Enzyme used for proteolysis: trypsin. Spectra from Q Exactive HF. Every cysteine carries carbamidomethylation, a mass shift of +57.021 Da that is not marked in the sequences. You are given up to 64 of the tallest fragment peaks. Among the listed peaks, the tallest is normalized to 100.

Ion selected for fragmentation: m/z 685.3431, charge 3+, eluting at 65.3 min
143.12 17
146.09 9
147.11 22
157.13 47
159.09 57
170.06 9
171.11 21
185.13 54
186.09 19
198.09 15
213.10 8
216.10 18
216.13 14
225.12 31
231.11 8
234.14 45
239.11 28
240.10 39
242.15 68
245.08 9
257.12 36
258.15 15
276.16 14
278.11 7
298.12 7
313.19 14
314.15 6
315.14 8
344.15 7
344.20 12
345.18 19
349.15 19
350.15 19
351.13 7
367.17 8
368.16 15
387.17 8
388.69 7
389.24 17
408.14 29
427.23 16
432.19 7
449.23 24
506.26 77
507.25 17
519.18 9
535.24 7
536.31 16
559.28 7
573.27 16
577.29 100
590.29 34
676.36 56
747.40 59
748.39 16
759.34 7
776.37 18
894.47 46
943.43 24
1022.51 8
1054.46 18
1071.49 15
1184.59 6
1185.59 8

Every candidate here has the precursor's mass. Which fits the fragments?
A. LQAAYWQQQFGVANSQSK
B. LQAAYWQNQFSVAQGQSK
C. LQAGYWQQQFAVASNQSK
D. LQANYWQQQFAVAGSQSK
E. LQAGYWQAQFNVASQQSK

Option D, LQANYWQQQFAVAGSQSK. b and y ions with a match: 6 for A, 4 for B, 4 for C, 14 for D and 6 for E.

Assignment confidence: firm, 99%
Peak labels: {"AV-CO internal": 143.12, "y1": 147.11, "Imm-W": 159.09, "AV internal": 171.11, "AN internal": 186.09, "SQ-H2O internal": 198.09, "SQ internal": 216.10, "y2-H2O": 216.13, "y4++": 225.12, "y2": 234.14, "b2": 242.15, "QQ internal": 257.12, "NY internal": 278.11, "b3": 313.19, "QAN internal": 314.15, "WQ internal": 315.14, "y3-H2O": 344.20, "y3-NH3": 345.18, "ANY internal": 349.15, "YW internal": 350.15, "b4": 427.23, "y4": 449.23, "y5": 506.26, "y6-H2O": 559.28, "b5-NH3": 573.27, "y6": 577.29, "b5": 590.29, "y7": 676.36, "y8": 747.40, "b6-NH3": 759.34, "b6": 776.37, "y9": 894.47}
Looks chimeric with: IALQDEYFIEK, charge 2, m/z 684.86; its peaks: b2 185.13, y2 276.16, y3 389.24, y4 536.31, y7 943.43, y8 1071.49, y9 1184.59